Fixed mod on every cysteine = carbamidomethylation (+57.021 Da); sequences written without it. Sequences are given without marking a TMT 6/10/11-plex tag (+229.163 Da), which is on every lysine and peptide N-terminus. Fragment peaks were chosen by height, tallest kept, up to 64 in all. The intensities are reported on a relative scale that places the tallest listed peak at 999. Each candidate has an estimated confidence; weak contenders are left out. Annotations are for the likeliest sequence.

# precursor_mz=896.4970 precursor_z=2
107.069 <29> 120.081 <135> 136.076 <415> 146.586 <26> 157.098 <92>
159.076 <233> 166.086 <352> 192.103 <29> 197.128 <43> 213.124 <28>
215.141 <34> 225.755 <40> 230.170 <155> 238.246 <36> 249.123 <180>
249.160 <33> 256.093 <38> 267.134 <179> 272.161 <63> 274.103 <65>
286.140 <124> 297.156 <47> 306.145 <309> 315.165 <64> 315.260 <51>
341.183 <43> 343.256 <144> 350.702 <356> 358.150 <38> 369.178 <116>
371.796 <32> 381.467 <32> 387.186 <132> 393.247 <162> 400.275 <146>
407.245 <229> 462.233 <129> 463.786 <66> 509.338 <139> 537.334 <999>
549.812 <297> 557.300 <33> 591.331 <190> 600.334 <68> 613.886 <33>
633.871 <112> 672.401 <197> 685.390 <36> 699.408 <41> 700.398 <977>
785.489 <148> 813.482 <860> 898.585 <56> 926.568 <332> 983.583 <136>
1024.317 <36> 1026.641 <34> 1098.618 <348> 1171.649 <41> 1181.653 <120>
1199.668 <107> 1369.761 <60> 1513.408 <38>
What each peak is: immonium F = 120.081 | immonium Y = 136.076 | GV internal = 157.098 | GT internal = 159.076 | y1 = 166.086 | TL-H2O internal = 197.128 | TL internal = 215.141 | cleaved tag = 230.170 | y2-H2O = 249.123 | GDT-H2O internal = 256.093 | y2 = 267.134 | TLG internal = 272.161 | GDT internal = 274.103 | LGD internal = 286.140 | y3-H2O = 306.145 | GVGT internal = 315.165 | a1 = 315.260 | b1 = 343.256 | GHY internal = 358.150 | LGDT internal = 387.186 | b2 = 400.275 | y5-H2O = 462.233 | a3 = 509.338 | b3 = 537.334 | b8 2+ = 549.812 | b9-H2O 2+ = 591.331 | b9 2+ = 600.334 | a4 = 672.401 | b11 2+ = 685.390 | b4 = 700.398 | a5 = 785.489 | b5 = 813.482 | b6 = 926.568 | b7 = 983.583 | b8 = 1098.618 | b9-H2O = 1181.653 | b9 = 1199.668 | b11 = 1369.761
Possible peptides: {"IGHYILGDTLGVGTF": "99%"}
Molecular formula: C81[13C]4H131N18[15N]O23 | Mass error: +1.4 ppm | Explained intensity: 82% | Protein's organism: Homo sapiens | Cleavage: one end was not made by the enzyme | Residues the ladder does not order: L10-G11, V12-G13

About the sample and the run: Species of origin: Homo sapiens. The proteins underwent trypsin digestion.